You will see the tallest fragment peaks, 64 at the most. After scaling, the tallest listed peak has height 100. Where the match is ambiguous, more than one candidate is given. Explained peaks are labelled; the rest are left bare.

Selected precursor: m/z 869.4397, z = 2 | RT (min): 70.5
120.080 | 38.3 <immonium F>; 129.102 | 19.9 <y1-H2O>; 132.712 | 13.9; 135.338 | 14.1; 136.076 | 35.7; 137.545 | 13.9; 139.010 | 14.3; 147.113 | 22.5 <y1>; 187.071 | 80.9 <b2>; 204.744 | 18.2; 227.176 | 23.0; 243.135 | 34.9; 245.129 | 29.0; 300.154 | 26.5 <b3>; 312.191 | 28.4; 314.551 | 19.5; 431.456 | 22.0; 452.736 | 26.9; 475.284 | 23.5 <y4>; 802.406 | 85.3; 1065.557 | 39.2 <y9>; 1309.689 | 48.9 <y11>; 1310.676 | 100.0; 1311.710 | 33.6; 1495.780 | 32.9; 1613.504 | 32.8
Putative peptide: GELEPFLNFESLSQK, probability 90%
Mods: none | Calculated monoisotopic mass: 1736.8621 Da | Matched intensity: 34% | Bond coverage: 6 of 14 | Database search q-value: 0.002 | Order not fixed by the main ion series: G1-E2, P5-F6, L7-S11, L12-Q14

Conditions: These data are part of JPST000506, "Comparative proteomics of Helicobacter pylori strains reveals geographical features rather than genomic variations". Conditions of this sample: organism: Helicobacter pylori. The enzyme used for digestion was trypsin.